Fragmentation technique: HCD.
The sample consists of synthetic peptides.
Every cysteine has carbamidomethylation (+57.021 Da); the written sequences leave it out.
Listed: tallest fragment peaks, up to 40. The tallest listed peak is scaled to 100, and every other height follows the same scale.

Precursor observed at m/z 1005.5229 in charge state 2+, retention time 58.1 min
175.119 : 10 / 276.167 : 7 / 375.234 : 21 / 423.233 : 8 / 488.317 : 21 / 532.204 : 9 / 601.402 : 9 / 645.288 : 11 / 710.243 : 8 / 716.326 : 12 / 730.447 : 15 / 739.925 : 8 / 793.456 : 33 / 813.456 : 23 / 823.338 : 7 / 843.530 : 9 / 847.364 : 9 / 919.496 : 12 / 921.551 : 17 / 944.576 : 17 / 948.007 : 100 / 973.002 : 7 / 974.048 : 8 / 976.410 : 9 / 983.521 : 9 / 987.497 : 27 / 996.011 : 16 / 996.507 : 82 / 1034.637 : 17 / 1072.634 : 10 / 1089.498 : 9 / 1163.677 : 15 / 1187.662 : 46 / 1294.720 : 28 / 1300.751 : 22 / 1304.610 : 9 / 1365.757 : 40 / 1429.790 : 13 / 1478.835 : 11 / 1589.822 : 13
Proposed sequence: DGPDFLAMELKSGILTFR (0.99)
Precursor error: +1.0 ppm
Precursor neutral mass: 2009.031 Da
Order not fixed by the main ion series: P3-D4, G13-L15, T16-F17
Peak annotations: y1 175.119 | y3 423.233 | b5 532.204 | b6 645.288 | b7 716.326 | y13²⁺ 739.925 | y7 793.456 | y14²⁺ 813.456 | b8 847.364 | y16²⁺ 919.496 | y8 921.551 | y17²⁺ 948.007 | b9 976.410 | p-H2O²⁺ 996.507 | y9 1034.637 | b10 1089.498 | y10 1163.677 | y11 1294.720 | b12 1304.610 | y12 1365.757 | y13 1478.835